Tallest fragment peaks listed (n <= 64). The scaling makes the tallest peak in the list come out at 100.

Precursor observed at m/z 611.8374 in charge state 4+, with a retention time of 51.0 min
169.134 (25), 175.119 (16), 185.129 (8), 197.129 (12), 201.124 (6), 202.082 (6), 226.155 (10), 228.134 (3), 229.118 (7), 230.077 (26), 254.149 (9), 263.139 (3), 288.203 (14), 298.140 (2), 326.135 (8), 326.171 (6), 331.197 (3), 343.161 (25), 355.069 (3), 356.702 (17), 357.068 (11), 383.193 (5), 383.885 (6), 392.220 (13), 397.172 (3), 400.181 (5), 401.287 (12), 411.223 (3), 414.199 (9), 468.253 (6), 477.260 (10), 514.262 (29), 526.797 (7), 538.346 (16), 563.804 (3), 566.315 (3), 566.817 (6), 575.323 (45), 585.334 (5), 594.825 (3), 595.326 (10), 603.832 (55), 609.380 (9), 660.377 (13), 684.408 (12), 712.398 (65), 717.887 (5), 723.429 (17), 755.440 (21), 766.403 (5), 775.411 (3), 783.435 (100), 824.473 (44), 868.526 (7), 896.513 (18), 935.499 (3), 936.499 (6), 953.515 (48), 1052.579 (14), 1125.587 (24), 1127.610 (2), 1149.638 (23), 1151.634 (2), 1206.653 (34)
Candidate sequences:
#1 RDIEVVAINDLGPVETNAHLLR	confident, 99%
Mods: none
Mass error: +0.9 ppm
Intensity explained: 91%
Backbone bonds with an ion: 17 of 21
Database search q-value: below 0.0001
Protein match: Glyceraldehyde 3-phosphate dehydrogenase (CCNA_03358, A0A0H3CEP3)
Protein's organism: Caulobacter vibrioides
Observed mass: 2443.320 Da
Order taken from the database: R1-E4
Peak annotations:
- y1+, 175.12
- y2+, 288.20
- y3+, 401.29
- y4+, 538.35
- y5+, 609.38
- y6+, 723.43
- y7+, 824.47
- y8+, 953.52
- y8++, 477.26
- y9+, 1052.58
- y9++, 526.80
- y10+, 1149.64
- y10++, 575.32
- y10+++, 383.89
- y11+, 1206.65
- y11++, 603.83
- y12++, 660.38
- y13++, 717.89
- b4+, 514.26
- b6+, 712.40
- b6++, 356.70
- b7+, 783.44
- b7++, 392.22
- b8+, 896.51
- b10+, 1125.59
- y8-H2O+, 935.50
- y8-H2O++, 468.25
- y10-H2O++, 566.32
- y11-H2O++, 594.83
- b7-NH3+, 766.40
- a6+, 684.41
- a7+, 755.44
- a8+, 868.53
- internal PV-CO, 169.13
- internal AI, 185.13
- internal PV, 197.13
- internal DI-CO, 201.12
- internal ND-CO, 202.08
- internal IN, 228.13
- internal DI, 229.12
- internal ND, 230.08
- internal GPV, 254.15
- internal PVE, 326.17
- internal IND, 343.16
- internal DLGP, 383.19
- internal NDLG, 400.18
- internal AIND, 414.20

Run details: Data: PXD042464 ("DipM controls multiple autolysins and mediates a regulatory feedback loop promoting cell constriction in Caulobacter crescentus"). The sample was obtained from Caulobacter vibrioides. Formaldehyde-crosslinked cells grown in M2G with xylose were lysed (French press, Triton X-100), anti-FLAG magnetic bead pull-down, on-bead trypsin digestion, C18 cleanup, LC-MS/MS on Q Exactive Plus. The sample: strain: NA1000 derivative; material: cells; extract: anti-FLAG co-immunoprecipitation after formaldehyde crosslinking. Digestion protease: trypsin. Fragmentation was carried out by HCD, with Q Exactive Plus as the instrument.